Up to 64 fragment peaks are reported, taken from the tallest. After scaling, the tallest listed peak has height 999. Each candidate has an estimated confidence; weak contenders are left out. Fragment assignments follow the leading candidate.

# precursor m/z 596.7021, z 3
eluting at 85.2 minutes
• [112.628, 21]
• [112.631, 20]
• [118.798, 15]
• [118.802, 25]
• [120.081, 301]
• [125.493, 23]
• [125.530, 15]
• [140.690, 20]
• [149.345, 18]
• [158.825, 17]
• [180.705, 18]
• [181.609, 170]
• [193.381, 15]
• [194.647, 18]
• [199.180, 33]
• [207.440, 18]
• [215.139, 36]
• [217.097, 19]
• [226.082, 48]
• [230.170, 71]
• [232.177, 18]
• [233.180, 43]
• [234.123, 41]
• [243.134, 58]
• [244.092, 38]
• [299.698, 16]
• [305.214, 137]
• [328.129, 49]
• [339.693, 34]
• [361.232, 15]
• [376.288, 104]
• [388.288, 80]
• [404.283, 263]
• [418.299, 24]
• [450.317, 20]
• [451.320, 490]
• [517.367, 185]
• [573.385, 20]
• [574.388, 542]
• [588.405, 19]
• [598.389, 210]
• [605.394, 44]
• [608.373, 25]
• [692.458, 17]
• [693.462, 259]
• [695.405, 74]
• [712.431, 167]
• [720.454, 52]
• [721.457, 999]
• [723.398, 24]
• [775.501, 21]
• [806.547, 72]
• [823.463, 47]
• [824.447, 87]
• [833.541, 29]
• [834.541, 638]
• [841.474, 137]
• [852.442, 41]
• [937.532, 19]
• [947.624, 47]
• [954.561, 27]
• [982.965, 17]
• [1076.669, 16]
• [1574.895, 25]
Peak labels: 451.320 is y(1) +K(+304.21), 598.389 is y(2) +F, 299.698 is y(2)^2, 712.431 is y(3) +N, 841.474 is y(4) +E, 954.561 is y(5) +I, 404.283 is b(1) +(+304.21)-V, 517.367 is b(2) +L, 574.388 is b(3) +G, 721.457 is b(4) +F, 834.541 is b(5) +L, 947.624 is b(6) +I, 1076.669 is b(7) +E, 695.405 is y(3)-NH3, 823.463 is y(4)-H2O, 824.447 is y(4)-NH3, 937.532 is y(5)-NH3, 376.288 is a(1), 693.462 is a(4), 806.547 is a(5), 215.139 is internal-IE-CO, 226.082 is internal-EN-H2O, 243.134 is internal-IE, 244.092 is internal-EN, 120.081 is imm. F, 305.214 is tag ion
Possible sequences: {"(+304.21)-VLGFLIENFK(+304.21)": "almost certain"}
Chemical formula: C74[13C]14H140N14[15N]4O20
Share of listed intensity explained: 81%
Bonds covered: 9 of 9
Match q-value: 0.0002
Source protein: Vam6/Vps39-like protein (VPS39, Q96JC1)
Protein's organism: Homo sapiens
Observed mass: 1787.084 Da

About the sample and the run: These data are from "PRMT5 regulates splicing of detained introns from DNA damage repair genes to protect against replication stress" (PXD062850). Species of origin: Homo sapiens. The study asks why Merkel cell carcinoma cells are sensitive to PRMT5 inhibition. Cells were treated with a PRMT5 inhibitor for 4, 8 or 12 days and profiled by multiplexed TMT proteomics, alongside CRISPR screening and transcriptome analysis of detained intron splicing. Urea lysis, reduction and alkylation, chloroform-methanol precipitation, LysC/trypsin digestion, TMT labelling, basic pH reversed-phase fractionation (96 concatenated to 24, 12 analysed), LC-MS/MS on Orbitrap Eclipse. The sample: material: Merkel cell carcinoma cells. The peptides result from digestion with trypsin. The spectra come from Orbitrap Eclipse, and fragmentation was by HCD.